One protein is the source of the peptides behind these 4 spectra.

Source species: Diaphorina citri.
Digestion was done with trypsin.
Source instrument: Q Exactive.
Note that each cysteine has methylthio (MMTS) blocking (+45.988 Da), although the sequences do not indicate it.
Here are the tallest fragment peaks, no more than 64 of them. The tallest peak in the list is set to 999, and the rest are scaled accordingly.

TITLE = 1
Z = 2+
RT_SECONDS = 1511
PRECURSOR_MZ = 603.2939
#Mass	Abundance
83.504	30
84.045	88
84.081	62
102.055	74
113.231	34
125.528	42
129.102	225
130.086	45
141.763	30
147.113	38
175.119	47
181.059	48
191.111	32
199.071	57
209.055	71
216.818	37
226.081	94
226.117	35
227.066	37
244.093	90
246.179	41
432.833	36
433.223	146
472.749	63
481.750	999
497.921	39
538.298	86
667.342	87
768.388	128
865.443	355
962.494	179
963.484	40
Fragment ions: y1 (175.119), y4 (538.298), y5 (667.342), y6 (768.388), y7 (865.443), y7++ (433.223), y8 (962.494), y8++ (481.750), b2 (244.093), y8-H2O++ (472.749), b2-H2O (226.081), b2-NH3 (227.066), a1 (102.055), imm. E-H2O (84.045)
Candidate: ENPPTESYLR
Confidence: 0.99

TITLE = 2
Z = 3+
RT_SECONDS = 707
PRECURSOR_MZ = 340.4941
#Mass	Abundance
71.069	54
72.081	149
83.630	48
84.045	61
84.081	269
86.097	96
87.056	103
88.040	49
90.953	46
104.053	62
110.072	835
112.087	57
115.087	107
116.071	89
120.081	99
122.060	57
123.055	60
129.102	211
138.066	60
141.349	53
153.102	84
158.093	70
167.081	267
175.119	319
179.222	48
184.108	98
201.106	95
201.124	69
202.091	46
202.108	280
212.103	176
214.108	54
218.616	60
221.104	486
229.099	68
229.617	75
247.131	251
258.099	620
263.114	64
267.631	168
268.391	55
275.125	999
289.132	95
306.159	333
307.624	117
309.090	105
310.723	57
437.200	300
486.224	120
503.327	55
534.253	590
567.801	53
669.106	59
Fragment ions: y1 (175.119), y2 (306.159), y3 (437.200), y4 (534.253), y4++ (267.631), b2 (275.125), b2++ (138.066), b4 (486.224), y1-NH3 (158.093), y2-NH3 (289.132), a2 (247.131), PN-CO internal (184.108), PM-CO internal (201.106), PN internal (212.103), PM internal (229.099), imm. N (87.056), imm. M (104.053), imm. H (110.072), imm. R-NH3 (112.087)
Candidate: HHPNPMMR
Confidence: 0.99

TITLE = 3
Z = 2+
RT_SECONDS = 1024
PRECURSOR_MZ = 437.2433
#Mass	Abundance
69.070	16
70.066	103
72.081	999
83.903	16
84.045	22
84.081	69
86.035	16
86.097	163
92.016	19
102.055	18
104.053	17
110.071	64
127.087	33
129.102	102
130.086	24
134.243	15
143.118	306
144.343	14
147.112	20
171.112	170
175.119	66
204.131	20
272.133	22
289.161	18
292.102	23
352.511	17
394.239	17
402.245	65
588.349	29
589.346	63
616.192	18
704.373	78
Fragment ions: y1 (175.119), y2 (289.161), y3 (402.245), y5 (588.349), b2 (171.112), y2-NH3 (272.133), a2 (143.118), imm. V (72.081), imm. L/I (86.097)
Candidate: VADSVLNR
Confidence: 0.98

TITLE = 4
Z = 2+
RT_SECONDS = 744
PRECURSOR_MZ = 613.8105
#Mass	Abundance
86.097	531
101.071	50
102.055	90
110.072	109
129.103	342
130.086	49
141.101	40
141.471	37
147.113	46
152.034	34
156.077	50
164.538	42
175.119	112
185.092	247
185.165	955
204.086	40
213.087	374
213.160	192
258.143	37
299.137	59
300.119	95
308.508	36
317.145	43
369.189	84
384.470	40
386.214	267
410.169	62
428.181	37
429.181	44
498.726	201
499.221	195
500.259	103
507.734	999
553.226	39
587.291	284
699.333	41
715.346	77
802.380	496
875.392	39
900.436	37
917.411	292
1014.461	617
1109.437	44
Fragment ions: y1 (175.119), y3 (386.214), y4 (500.259), y5 (587.291), y6 (715.346), y7 (802.380), y8 (917.411), y9 (1014.461), y9++ (507.734), b2 (213.160), y3-NH3 (369.189), y9-H2O++ (498.726), y9-NH3++ (499.221), a2 (185.165), PD-CO internal (185.092), PD internal (213.087), SNP internal (299.137), PDS internal (300.119), PDSQ internal (428.181), imm. L/I (86.097), imm. Q (101.071)
Candidate: VIPDSQSNPNR
Confidence: 0.99

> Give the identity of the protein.
PDZ and LIM domain protein 3 isoform X1 (LOC103517780, A0A1S3DG36).

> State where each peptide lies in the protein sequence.
ENPPTESYLR (185-194), HHPNPMMR (195-202), VADSVLNR (221-228), VIPDSQSNPNR (229-239).

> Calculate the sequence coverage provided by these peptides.
Coverage by residue: 37 of 388 (10%).